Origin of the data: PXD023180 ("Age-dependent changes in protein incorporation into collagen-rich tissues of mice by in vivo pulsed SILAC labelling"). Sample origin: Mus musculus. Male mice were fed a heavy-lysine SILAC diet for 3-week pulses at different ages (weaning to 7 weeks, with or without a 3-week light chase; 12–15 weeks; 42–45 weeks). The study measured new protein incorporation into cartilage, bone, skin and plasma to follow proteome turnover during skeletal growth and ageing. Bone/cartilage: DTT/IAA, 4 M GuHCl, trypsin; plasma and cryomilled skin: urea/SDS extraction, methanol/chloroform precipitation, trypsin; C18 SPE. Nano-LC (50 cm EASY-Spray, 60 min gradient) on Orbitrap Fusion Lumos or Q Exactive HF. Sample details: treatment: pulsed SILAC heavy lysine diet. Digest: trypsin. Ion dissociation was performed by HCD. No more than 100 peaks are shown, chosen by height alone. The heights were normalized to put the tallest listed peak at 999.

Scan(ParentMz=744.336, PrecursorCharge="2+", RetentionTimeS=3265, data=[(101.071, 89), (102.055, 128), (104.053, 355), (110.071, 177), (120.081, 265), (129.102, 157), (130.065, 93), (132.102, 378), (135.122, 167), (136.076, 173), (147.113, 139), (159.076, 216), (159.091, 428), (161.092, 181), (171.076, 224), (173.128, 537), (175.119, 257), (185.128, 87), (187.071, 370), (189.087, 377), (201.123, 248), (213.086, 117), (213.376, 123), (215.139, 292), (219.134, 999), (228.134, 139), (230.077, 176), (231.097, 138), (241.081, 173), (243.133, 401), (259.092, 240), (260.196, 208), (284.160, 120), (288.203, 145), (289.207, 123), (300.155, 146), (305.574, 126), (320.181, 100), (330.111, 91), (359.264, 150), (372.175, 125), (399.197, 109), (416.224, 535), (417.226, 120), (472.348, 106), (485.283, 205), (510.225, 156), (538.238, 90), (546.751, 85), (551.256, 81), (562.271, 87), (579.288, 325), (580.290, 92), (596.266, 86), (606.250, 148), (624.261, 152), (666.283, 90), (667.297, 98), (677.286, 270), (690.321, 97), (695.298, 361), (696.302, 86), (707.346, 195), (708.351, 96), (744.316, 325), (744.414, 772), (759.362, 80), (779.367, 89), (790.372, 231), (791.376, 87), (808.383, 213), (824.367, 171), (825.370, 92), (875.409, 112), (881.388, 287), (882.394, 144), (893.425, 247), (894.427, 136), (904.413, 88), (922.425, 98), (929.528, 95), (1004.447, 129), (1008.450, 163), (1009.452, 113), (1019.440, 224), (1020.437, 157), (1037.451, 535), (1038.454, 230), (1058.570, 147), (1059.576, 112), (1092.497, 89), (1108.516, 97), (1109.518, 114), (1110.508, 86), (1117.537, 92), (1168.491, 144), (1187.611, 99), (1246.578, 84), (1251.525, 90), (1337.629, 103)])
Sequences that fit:
- EELDHALNDMTSI (very strong)
Formula: C61H98N16O25S
Explained intensity: 35%
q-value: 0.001
Protein: Tropomyosin alpha-1 chain (Tpm1, P58771)
Residues: 272-284
Species: Mus musculus
Measured neutral mass: 1486.657 Da
Specificity: one end was not made by the enzyme
Labelled peaks: 219.134 y(2); 1037.451 b(9); 132.102 y(1); 695.298 b(6); 104.053 immonium M; 677.286 b(6)-H2O; 201.123 y(2)-H2O; 259.092 b(2); 790.372 b(7)-H2O; 1038.454 b(9) isotope; 1019.440 b(9)-H2O; 808.383 b(7); 110.071 immonium H; 241.081 b(2)-H2O; 1020.437 b(9)-H2O isotope; 510.225 b(9)-H2O 2+; 624.261 b(5); 606.250 b(5)-H2O; 1168.491 b(10); 231.097 a(2); 894.427 a(8); 102.055 a(1); 372.175 b(3); 1009.452 a(9); 320.181 y(3); 922.425 b(8); 1251.525 b(11)-H2O; 904.413 b(8)-H2O; 791.376 b(7)-H2O isotope; 696.302 b(6) isotope; 596.266 a(5)